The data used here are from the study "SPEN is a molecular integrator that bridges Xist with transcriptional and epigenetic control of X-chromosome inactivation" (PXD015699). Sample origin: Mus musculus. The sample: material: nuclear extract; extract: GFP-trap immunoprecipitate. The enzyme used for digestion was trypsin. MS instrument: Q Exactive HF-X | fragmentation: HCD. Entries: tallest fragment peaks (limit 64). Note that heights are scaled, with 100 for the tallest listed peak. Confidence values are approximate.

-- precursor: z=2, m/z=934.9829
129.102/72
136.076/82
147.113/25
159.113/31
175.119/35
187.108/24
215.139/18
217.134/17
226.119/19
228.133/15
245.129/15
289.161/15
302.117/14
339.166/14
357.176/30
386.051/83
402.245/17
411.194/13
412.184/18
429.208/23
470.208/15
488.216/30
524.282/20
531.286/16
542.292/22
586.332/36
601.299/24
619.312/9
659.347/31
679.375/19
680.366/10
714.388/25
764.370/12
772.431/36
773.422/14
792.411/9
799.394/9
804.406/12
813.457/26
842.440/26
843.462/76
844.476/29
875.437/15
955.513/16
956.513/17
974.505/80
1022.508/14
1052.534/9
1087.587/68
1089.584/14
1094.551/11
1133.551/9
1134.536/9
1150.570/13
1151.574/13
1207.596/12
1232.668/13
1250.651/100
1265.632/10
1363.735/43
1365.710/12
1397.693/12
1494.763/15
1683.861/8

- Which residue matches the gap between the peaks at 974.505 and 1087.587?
  The gap amounts to 113.082; the matching residue is leucine or isoleucine (L/I) at residue mass 113.084.

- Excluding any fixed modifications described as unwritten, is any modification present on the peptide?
  No, nothing to report.

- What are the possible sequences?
  SVSTMLYLMALQELNR (99%)

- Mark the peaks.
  {"y10": 1250.651, "imm. Y": 136.076, "y8": 974.505, "y7": 843.462, "y9": 1087.587, "y11": 1363.735, "y6": 772.431, "y1": 175.119, "a2": 159.113, "y5": 659.347, "b4-H2O": 357.176, "b5-H2O": 488.216, "b2": 187.108, "b6-H2O": 601.299, "internal ML-CO": 217.134, "y3": 402.245, "y4": 531.286, "y2": 289.161, "internal ML": 245.129, "internal LN": 228.133, "y12": 1494.763, "b7-H2O": 764.370, "b6": 619.312}

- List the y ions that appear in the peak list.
  y1, y2, y3, y4, y5, y6, y7, y8, y9, y10, y11 and y12.

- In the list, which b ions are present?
  b2 and b6.

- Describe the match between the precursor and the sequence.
  Computed m/z 934.9841, giving -1.3 ppm error.